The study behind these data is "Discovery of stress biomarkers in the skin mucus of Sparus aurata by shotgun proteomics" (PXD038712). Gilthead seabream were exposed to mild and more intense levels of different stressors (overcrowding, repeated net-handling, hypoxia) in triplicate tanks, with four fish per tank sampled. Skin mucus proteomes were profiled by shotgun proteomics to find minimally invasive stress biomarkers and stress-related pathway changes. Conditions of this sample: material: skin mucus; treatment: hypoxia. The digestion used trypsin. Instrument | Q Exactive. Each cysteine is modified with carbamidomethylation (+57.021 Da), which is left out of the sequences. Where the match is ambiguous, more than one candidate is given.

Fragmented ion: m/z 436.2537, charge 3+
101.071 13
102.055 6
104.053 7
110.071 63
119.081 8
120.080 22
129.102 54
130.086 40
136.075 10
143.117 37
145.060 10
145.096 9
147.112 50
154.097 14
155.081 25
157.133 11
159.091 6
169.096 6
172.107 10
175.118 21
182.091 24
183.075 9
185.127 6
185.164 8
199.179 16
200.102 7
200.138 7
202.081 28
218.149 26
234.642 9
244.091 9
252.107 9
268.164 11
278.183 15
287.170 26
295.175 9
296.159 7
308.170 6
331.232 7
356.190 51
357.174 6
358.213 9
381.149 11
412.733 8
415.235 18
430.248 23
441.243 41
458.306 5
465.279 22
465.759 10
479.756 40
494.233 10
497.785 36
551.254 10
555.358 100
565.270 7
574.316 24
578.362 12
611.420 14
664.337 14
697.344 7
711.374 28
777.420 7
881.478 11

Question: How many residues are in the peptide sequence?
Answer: It has 12 residues.

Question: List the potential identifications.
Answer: QAILGIHNEIAK
Confidence: 0.99

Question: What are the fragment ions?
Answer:
101.071,a1
102.055,E immonium
110.071,H immonium
129.102,y1-H2O
130.086,y1-NH3
147.112,y1
157.133,internal AI-CO
172.107,a2
182.091,b2-H2O
183.075,b2-NH3
185.127,internal AI
200.102,b2
200.138,y2-H2O
218.149,y2
244.091,internal NE
252.107,internal HN
295.175,b3-H2O
296.159,b3-NH3
308.170,internal GIH
331.232,y3
356.190,y6++
357.174,internal NEI
358.213,b7-H2O++
381.149,internal HNE
412.733,y7++
415.235,b8-H2O++
430.248,p-H2O+++
441.243,y8++
465.279,b5-H2O
479.756,b9-H2O++
494.233,internal IHNE
497.785,y9++
574.316,y5
578.362,b6-H2O
711.374,y6
881.478,y8

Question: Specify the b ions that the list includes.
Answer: b2.

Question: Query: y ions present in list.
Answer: y1, y2, y3, y5, y6, y7, y8 and y9.

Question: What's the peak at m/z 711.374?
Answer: At m/z 711.374 the ion is y6, which denotes the last 6 residues (HNEIAK), charge 1+.

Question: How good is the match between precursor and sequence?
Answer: Since the calculated m/z is 436.2541, the error works out to -0.9 ppm.